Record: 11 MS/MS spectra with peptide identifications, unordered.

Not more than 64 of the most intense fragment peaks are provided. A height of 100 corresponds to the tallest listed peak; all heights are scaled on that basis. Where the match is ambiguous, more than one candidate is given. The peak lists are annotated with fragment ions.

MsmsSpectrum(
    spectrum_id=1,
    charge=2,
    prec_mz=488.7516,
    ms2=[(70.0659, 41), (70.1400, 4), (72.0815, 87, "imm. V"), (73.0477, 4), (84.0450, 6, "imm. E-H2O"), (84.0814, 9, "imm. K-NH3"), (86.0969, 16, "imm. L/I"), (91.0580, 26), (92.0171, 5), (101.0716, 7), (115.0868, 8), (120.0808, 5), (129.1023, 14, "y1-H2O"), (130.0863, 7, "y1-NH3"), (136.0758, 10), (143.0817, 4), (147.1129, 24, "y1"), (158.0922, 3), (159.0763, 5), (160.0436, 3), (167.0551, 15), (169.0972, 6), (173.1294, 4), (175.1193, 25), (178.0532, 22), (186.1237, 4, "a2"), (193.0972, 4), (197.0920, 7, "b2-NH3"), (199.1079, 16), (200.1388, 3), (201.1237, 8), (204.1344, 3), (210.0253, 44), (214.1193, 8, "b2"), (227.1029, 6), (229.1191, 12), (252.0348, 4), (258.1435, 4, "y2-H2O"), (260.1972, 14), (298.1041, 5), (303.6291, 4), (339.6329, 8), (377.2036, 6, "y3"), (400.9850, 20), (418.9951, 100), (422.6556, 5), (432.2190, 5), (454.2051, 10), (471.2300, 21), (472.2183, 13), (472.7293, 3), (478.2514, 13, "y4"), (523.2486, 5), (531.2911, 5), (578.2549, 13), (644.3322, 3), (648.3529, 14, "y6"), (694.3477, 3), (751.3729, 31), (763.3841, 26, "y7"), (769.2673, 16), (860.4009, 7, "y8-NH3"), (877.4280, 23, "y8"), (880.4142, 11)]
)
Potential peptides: {"VNDGLTTEK": "99%"}

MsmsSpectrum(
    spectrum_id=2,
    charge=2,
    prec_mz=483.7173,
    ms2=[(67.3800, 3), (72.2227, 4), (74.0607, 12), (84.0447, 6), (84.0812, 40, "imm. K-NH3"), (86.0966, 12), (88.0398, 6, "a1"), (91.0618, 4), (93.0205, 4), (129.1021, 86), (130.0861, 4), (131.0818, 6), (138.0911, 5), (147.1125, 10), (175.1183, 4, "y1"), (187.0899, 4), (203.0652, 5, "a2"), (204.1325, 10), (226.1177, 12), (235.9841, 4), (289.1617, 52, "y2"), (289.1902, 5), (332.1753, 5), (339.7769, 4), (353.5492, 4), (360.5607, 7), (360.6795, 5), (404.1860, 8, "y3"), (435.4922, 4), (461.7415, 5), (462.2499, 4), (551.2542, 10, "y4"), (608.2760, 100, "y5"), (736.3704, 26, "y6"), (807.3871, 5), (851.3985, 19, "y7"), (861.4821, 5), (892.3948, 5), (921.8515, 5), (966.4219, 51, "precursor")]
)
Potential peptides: {"DDKGFDNR": "99%"}

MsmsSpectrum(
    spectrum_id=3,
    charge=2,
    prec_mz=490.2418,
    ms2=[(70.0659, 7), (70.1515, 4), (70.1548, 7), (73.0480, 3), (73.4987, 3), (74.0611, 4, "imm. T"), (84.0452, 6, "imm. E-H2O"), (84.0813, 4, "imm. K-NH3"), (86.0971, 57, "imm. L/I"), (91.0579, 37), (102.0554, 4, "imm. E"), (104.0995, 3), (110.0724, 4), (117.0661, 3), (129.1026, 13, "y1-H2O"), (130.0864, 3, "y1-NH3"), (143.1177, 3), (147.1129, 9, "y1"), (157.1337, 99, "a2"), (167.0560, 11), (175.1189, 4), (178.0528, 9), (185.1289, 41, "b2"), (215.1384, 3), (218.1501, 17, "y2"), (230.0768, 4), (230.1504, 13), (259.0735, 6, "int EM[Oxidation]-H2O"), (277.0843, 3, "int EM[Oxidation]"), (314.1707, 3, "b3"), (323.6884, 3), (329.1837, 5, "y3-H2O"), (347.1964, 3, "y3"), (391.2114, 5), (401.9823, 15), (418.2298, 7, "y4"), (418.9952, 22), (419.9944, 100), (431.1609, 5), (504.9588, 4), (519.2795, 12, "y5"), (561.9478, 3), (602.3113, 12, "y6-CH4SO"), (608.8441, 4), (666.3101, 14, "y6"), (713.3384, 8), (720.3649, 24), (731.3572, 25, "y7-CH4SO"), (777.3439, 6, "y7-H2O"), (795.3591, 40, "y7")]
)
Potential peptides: {"ALEM[Oxidation]TAEAK": "99%"}

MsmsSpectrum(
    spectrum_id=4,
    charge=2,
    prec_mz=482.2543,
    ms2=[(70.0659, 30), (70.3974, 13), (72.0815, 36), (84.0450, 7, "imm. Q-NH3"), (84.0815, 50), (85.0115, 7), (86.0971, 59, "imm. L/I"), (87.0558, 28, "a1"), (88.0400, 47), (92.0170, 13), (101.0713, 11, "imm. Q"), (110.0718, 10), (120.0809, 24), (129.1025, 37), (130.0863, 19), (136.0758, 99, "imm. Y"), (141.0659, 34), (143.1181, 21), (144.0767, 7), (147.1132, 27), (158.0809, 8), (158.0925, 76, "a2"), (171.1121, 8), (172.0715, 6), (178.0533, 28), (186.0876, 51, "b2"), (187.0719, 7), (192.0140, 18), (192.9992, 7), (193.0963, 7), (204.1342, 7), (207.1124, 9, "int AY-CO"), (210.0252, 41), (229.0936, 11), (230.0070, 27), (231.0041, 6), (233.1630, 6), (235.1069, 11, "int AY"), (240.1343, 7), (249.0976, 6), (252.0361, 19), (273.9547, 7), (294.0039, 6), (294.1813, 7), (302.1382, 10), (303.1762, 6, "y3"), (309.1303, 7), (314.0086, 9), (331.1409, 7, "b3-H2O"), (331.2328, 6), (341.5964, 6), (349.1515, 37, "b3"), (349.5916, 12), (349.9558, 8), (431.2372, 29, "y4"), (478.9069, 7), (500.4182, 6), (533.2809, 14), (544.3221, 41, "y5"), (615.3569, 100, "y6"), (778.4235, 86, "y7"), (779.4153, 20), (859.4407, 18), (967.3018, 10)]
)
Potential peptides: {"NAYAIQAGR": "99%"}

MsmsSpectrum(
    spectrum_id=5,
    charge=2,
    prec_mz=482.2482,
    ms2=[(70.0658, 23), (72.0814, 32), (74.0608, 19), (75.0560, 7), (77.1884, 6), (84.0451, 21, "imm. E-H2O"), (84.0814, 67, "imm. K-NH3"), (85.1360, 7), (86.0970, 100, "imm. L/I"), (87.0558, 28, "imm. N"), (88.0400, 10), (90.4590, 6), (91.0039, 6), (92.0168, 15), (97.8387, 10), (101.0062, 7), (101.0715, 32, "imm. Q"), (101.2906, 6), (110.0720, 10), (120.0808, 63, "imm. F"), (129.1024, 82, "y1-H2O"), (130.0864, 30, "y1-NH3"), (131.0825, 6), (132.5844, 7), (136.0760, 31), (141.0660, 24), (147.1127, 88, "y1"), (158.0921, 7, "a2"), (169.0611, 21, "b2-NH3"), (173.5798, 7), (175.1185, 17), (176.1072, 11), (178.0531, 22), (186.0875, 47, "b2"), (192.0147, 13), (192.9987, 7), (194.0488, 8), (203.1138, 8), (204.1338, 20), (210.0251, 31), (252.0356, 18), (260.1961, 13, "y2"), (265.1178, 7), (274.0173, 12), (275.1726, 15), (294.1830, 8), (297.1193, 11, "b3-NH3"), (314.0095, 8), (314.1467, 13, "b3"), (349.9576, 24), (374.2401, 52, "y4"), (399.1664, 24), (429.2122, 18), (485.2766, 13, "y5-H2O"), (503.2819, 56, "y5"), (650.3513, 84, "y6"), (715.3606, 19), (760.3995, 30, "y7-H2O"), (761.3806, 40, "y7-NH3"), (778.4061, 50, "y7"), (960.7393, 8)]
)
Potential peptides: {"ANQFEGGIK": "99%"}

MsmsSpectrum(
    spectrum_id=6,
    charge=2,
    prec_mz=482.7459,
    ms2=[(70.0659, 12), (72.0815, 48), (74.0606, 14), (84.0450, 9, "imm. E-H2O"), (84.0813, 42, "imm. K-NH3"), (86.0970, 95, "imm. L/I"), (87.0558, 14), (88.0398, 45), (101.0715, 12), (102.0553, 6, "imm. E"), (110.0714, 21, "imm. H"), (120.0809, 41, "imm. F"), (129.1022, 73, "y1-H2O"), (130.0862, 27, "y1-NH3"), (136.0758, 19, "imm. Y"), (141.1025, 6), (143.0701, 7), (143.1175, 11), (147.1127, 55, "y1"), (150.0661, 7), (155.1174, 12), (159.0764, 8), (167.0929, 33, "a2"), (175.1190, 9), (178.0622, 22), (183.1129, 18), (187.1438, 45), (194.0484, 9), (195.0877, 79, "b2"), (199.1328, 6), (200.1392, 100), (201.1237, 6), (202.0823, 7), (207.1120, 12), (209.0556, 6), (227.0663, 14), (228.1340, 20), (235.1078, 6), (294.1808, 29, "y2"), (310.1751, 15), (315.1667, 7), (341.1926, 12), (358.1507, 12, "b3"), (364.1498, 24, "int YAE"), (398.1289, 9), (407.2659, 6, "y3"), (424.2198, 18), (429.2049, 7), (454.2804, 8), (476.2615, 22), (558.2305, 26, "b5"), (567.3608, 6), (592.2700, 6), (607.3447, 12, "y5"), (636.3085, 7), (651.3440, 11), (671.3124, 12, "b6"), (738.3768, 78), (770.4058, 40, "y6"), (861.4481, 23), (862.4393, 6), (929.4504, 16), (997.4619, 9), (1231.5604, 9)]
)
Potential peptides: {"GHYAEIFK": "99%"}

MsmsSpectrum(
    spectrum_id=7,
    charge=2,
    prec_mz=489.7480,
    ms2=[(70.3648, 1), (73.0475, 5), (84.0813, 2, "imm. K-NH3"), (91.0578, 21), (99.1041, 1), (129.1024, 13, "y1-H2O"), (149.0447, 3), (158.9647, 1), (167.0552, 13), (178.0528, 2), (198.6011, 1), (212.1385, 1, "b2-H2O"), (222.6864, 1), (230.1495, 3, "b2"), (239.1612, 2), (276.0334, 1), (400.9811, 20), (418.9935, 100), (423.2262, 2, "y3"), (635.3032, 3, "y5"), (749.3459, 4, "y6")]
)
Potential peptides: {"TKNPDFEK": "90%"}

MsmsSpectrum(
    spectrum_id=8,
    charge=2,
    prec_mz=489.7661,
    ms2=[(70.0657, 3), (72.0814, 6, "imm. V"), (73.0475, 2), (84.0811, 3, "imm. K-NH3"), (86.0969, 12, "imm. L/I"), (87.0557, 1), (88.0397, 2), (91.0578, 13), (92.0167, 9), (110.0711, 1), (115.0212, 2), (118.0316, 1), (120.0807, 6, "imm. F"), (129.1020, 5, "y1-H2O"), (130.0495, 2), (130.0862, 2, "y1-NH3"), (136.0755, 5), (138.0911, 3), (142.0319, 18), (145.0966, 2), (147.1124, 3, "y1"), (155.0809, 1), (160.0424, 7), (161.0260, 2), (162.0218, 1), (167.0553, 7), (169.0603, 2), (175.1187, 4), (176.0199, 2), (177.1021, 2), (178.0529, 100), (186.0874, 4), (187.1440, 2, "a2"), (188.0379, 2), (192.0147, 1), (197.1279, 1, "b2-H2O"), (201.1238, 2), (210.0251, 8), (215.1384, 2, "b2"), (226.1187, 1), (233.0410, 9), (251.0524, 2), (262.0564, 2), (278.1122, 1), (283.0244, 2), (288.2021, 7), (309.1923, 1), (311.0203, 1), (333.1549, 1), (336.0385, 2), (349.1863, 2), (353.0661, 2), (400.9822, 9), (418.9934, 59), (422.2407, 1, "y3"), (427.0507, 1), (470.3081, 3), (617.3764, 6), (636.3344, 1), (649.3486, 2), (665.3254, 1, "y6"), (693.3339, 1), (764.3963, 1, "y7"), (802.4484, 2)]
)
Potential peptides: {"LTVEGGQFK": "90%"}

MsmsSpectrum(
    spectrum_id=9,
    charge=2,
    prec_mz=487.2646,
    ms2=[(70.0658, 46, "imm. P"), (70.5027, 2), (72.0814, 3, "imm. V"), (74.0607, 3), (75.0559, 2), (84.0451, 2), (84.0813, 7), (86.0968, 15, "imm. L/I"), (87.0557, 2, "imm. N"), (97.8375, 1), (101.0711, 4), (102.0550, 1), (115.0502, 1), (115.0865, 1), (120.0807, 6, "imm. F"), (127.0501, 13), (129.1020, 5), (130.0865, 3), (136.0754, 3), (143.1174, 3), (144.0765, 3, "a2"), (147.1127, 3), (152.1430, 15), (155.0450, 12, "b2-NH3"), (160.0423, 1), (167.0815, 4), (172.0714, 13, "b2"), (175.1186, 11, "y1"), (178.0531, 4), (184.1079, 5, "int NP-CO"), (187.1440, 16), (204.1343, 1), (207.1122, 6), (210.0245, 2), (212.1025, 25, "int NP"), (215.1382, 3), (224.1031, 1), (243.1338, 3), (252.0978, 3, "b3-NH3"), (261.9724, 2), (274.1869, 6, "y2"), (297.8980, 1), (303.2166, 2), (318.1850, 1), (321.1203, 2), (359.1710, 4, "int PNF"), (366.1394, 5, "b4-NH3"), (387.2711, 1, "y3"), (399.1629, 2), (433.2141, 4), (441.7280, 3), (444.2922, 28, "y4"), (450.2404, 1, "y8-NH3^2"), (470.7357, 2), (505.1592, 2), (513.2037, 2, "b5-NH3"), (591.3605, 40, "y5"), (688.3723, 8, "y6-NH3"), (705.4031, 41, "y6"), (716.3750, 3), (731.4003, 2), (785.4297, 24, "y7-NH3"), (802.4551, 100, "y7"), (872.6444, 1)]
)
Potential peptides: {"GNPNFGLVR": "99%"}

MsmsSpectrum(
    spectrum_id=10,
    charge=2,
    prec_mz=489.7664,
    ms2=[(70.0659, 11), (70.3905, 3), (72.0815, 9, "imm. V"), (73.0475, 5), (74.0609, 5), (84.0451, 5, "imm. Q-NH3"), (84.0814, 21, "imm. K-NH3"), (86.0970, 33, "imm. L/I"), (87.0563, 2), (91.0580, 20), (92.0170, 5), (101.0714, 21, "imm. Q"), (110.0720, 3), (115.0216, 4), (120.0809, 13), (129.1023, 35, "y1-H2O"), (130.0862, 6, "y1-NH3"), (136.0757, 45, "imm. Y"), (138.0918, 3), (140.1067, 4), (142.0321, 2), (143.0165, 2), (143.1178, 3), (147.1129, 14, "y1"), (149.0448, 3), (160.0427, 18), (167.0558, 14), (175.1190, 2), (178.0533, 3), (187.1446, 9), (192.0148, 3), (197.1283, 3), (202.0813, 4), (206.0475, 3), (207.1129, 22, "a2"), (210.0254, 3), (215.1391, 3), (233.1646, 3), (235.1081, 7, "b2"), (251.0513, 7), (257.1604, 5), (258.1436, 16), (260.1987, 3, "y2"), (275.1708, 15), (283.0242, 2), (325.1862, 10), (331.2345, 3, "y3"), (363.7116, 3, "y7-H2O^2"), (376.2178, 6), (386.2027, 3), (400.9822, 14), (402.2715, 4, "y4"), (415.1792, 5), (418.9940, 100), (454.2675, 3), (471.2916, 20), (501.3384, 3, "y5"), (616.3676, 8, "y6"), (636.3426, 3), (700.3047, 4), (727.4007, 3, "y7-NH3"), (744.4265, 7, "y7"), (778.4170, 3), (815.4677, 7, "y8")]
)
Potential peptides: {"YAQDVAALK": "99%"}

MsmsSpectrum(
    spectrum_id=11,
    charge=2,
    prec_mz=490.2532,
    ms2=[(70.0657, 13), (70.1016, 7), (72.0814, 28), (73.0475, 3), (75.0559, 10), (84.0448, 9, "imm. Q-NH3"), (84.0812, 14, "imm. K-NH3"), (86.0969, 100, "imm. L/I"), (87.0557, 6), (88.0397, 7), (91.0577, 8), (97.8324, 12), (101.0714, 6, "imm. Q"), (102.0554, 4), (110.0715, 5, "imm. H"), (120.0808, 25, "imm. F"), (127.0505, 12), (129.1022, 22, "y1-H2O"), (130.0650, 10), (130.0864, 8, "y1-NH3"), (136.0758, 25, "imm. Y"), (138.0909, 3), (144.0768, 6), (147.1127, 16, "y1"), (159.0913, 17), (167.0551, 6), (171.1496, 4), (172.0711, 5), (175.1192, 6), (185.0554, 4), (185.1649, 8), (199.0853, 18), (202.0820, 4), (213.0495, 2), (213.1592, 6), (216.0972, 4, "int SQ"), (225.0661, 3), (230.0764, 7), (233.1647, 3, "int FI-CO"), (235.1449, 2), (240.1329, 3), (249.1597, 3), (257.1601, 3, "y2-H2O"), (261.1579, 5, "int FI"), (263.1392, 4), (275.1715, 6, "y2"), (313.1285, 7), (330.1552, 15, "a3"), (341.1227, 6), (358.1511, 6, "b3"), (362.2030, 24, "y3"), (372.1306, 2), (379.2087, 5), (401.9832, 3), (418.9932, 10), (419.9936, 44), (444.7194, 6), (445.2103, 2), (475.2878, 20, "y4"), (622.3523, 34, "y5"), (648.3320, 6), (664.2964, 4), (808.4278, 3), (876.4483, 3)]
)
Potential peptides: {"YHGFISQK": "95%", "YGHFISQK": "5%"}

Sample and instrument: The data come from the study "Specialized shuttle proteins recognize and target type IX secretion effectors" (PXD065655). Biological source: Flavobacterium johnsoniae. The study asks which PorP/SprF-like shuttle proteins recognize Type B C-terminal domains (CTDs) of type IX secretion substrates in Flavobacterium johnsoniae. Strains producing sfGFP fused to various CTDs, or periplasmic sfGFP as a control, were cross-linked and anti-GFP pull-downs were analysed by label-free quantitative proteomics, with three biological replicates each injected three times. Sample conditions: strain: CJ1827 (streptomycin-resistant derivative of ATCC 17061); material: cell lysate; medium: Casitone Yeast Extract (CYE); extract: anti-GFP co-immunoprecipitation after DSSO cross-linking. Proteins were proteolysed with trypsin. Instrument used: Q Exactive Plus. Fragment peaks have been charge-reduced to 1+ wherever their charge could be determined.